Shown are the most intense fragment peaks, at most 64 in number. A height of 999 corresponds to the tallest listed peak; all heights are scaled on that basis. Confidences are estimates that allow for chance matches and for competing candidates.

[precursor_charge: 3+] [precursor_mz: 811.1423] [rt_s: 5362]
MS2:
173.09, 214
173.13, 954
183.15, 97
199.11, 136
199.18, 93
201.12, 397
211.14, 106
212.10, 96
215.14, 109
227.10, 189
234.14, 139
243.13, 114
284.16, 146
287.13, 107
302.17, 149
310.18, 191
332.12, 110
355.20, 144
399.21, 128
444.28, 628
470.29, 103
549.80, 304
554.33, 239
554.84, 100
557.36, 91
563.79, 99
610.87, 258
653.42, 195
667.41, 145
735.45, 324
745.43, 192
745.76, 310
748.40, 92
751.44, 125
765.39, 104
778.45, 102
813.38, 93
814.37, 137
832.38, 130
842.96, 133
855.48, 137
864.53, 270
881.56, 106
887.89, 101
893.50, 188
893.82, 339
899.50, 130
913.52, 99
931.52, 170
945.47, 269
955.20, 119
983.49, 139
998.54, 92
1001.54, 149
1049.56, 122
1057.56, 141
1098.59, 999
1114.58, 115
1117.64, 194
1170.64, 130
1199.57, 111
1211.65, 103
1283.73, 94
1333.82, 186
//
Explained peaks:
- 748.40: y6
- 1001.54: y9 +GPV
- 1098.59: y10 +P
- 549.80: y10^2+
- 751.44: b7
- 864.53: b8 +L
- 554.33: b10^2+ +KD
- 610.87: b11^2+ +L
- 1333.82: b12 +L
- 667.41: b12^2+
- 287.13: y2-NH3
- 735.45: b14-H2O^2+
- 355.20: int GPVT
- 470.29: int LLKD
First choice: VRVPEGLLKDLLPGPVTLVMER - 0.90
Chemical formula: C110H191N29O30S
Error: +0.8 ppm
Matched intensity: 29%
Backbone bonds with an ion: 7 of 21
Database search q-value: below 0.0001
Observed mass: 2430.405 Da

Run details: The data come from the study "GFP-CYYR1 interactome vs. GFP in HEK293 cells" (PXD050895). Organism: Homo sapiens. Recorded for this sample: strain: HEK293; material: cell lysate; extract: GFP-Trap affinity pull-down. Enzymatic digestion was performed using trypsin. Fragment spectra were generated by HCD and measured on Q Exactive HF-X.